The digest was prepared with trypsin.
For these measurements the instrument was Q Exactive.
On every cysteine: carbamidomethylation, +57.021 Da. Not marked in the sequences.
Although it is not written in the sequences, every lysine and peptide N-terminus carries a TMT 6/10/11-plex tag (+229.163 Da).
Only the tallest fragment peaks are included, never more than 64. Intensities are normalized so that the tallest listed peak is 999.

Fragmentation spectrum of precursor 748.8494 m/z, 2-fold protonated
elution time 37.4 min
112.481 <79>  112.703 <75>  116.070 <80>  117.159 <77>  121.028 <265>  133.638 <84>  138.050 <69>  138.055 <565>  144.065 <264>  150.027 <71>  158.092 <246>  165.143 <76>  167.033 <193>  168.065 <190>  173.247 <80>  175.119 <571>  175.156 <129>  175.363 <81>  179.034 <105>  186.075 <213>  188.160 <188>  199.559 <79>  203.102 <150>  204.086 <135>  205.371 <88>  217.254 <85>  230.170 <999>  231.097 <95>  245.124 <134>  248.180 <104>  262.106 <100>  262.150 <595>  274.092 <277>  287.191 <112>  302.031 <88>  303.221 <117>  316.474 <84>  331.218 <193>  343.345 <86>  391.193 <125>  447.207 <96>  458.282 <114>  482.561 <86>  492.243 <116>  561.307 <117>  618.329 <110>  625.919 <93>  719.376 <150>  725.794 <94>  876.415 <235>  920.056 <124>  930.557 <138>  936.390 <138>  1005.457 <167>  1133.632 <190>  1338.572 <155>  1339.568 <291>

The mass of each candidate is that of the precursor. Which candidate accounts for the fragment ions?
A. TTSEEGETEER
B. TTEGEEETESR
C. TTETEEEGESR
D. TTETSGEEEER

(B)

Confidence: near certain
Fragment ions:
| m/z | ion |
|---|---|
| 230.170 | intact tag |
| 262.150 | y2 |
| 175.119 | y1 |
| 158.092 | y1-17 |
| 876.415 | b6 |
| 331.218 | b1 |
| 1005.457 | b7 |
| 936.390 | y8 |
| 245.124 | y2-17 |
| 391.193 | y3 |
| 303.221 | a1 |
| 561.307 | b3 |
| 492.243 | y4 |
| 618.329 | b4 |